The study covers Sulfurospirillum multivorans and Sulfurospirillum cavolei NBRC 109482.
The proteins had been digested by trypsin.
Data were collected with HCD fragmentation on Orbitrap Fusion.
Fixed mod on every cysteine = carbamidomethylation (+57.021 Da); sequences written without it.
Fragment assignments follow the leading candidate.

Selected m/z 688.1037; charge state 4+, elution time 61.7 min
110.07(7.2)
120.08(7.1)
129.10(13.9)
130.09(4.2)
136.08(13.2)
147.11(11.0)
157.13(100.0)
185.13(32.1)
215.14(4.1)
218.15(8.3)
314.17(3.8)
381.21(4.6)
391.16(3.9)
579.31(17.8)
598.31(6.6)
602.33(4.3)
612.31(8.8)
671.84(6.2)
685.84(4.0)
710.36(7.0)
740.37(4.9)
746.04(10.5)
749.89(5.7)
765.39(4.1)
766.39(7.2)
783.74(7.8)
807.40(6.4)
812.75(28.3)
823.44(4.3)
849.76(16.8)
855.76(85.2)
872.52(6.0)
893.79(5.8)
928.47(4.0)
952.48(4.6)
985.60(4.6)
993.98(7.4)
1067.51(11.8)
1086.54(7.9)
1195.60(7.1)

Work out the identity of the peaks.
110.07 = imm. H, 120.08 = imm. F, 129.10 = y1-H2O+, 130.09 = y1-NH3+, 136.08 = imm. Y, 147.11 = y1+, 157.13 = a2+, 185.13 = b2+, 215.14 = internal-IT, 218.15 = y2+, 314.17 = b3+, 381.21 = y3+, 579.31 = y5+, 598.31 = y10++, 671.84 = y11++, 710.36 = y6+, 740.37 = y12++, 746.04 = y19+++, 783.74 = y20+++, 812.75 = y21+++, 823.44 = y7+, 855.76 = y22+++, 952.48 = y8+, 1067.51 = y9+, 1195.60 = y10+

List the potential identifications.
1) AIESITLDREAAHFKDEIMPTYAK (firm, 99%)

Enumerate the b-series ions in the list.
b2 and b3.